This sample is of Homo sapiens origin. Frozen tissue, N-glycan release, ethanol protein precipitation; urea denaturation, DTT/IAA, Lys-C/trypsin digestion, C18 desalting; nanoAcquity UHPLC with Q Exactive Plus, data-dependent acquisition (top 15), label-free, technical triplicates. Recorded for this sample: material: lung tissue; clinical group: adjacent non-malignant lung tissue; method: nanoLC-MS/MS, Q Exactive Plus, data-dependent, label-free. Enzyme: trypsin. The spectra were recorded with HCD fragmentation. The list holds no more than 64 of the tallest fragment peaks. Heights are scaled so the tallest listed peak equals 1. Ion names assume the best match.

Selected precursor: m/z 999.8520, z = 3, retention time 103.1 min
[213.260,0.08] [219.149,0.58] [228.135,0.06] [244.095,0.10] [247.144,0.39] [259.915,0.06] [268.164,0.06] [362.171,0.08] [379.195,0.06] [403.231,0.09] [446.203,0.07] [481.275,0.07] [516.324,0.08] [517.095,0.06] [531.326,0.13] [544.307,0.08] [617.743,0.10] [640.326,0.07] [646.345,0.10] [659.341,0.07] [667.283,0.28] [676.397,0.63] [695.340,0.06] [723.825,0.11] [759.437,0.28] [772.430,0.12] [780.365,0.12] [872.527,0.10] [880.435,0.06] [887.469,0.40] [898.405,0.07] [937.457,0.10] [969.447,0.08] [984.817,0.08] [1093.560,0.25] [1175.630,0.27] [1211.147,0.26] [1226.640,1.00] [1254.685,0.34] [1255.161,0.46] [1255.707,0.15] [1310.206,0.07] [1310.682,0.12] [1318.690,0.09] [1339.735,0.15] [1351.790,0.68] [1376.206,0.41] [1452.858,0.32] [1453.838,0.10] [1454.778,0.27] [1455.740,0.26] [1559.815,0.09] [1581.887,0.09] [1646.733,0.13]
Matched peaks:
* 531.326 = y5
* 759.437 = y7
* 872.527 = y8
* 1351.790 = y13
* 676.397 = y13(2+)
* 1452.858 = y14
* 1581.887 = y15
* 1175.630 = y22(2+)
* 1211.147 = y23(2+)
* 1318.690 = y25(2+)
* 1376.206 = y26(2+)
* 247.144 = b2
* 362.171 = b3
* 219.149 = a2
* 244.095 = int(N[Deamidated]Q)
Likeliest peptide: FVN[Deamidated]QSATC[Carbamidomethyl]VSLAHETPPTALILDVLSGR (85%)
Modifications: deamidation on N3 and carbamidomethylation on C8
Molecular formula: C131H213N35O43S
Calculated mass: 2996.5277 Da
Mass error: +2.1 ppm
Share of listed intensity explained: 42%
Bond coverage: 10 of 27
Protein: Laminin subunit alpha-3 (LAMA3, Q16787)
Species: Homo sapiens